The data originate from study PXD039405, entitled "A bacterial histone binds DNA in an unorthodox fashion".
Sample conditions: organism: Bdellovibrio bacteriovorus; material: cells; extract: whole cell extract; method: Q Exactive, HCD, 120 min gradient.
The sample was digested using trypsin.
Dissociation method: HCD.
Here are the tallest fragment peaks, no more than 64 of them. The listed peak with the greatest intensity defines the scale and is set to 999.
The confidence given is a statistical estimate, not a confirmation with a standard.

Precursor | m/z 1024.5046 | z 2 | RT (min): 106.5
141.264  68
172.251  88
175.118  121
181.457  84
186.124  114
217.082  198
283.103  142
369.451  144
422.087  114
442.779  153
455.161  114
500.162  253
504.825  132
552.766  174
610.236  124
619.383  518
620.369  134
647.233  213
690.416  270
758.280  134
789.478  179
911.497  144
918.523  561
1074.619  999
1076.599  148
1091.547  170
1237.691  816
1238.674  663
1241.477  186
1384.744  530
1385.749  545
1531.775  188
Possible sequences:
1. SEEGNFFYGVEVASTK[+57.0215]VK, 30%
2. SEEGNFFYGVEVASTKVK[+57.0215], 5%
3. anything else, 65%
These differ only in where the modification sits.
Observed mass: 2046.995 Da
Ions assigned (best match):
* 619.383 = y5
* 690.416 = y6
* 789.478 = y7
* 918.523 = y8
* 1074.619 = y10
* 1237.691 = y11
* 1384.744 = y12
* 217.082 = b2
* 500.162 = b5-NH3
* 647.233 = b6-NH3
* 1385.749 = y12 iso1